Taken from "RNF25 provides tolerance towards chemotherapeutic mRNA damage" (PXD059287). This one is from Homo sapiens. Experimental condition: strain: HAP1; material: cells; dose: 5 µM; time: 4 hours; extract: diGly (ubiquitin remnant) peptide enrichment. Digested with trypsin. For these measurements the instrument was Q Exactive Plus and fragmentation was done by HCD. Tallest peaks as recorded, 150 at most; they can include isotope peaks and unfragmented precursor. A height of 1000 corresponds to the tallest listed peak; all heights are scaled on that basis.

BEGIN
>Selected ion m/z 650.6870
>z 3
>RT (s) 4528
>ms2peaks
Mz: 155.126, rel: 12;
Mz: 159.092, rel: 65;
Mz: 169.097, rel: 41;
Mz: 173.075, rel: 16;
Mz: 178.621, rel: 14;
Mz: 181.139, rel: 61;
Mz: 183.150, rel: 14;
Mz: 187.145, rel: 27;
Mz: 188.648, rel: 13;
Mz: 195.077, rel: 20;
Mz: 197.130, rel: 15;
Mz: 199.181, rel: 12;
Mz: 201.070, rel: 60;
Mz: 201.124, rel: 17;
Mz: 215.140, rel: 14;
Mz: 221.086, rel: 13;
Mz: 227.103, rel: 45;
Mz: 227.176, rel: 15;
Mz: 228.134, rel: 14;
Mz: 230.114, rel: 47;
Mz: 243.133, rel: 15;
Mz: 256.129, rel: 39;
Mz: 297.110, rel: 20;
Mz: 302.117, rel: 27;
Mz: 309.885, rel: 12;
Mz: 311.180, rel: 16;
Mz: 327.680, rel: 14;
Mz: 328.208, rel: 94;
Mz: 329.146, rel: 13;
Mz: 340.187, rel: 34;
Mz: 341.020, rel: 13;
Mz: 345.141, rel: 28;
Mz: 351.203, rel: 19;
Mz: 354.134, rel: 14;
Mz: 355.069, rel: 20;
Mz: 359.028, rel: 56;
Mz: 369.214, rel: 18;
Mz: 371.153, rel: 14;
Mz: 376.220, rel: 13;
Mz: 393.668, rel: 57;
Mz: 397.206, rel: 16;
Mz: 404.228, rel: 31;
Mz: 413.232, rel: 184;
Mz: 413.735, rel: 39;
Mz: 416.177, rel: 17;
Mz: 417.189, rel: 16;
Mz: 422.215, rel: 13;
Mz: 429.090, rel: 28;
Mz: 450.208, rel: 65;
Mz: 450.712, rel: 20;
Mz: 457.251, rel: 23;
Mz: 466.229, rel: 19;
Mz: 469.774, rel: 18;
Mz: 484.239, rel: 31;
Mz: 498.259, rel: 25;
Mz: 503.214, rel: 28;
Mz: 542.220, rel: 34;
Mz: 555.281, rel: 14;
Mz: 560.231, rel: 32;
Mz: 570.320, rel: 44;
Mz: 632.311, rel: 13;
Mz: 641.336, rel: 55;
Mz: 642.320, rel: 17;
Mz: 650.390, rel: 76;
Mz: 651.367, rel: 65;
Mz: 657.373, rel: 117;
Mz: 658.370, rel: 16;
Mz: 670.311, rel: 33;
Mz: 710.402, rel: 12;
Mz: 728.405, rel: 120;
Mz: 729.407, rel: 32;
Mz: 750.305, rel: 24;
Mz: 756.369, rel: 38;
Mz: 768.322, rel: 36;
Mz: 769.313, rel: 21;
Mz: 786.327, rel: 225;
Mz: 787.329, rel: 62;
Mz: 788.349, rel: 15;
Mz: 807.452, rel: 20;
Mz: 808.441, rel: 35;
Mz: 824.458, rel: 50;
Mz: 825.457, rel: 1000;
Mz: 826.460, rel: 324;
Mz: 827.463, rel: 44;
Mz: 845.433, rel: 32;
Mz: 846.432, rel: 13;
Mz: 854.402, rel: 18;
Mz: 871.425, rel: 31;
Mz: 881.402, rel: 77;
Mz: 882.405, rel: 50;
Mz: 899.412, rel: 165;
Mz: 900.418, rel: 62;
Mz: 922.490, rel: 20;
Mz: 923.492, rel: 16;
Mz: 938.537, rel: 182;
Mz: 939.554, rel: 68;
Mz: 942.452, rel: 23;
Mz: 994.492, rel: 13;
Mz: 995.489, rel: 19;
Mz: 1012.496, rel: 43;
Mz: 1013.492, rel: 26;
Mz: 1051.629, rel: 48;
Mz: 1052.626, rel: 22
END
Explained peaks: 169.10 internal-PA, 181.14 y1, 199.18 internal-LI-CO, 201.12 internal-SI, 215.14 internal-EL-CO, 227.10 internal-PE, 227.18 internal-LI, 230.11 b2, 243.13 internal-EL, 256.13 internal-PAS, 311.18 y2-NH3, 328.21 y2, 340.19 internal-PEL, 345.14 b3, 369.21 internal-LPAS, 397.21 internal-GPEL, 404.23 y7-H2O++, 413.23 y7++, 413.74 y7++ iso1, 416.18 b4, 457.25 y3, 469.77 y8++, 498.26 internal-PASIE, 503.21 b5, 542.22 b6-H2O, 560.23 b6, 657.37 y5, 658.37 y5 iso1, 728.41 y6, 729.41 y6 iso1, 768.32 b8-H2O, 786.33 b8, 787.33 b8 iso1, 807.45 y7-H2O, 825.46 y7, 826.46 y7 iso1, 827.46 y7 iso2, 881.40 b9-H2O, 882.41 b9-H2O iso1, 899.41 b9, 900.42 b9 iso1, 938.54 y8, 994.49 b10-H2O, 1012.50 b10, 1013.49 b10 iso1, 1051.63 y9, 1052.63 y9 iso1
Top hit: TQDASGPELILPASIEFR[+6.0201] (fairly confident, 90%)
Mods: a heavy SILAC label on R18; Precursor error: +9.8 ppm; Cleavages seen: 14 of 17; Observed mass: 1949.039 Da; Order not shown by the fragments: T1-Q2, P7-E8, S14-I15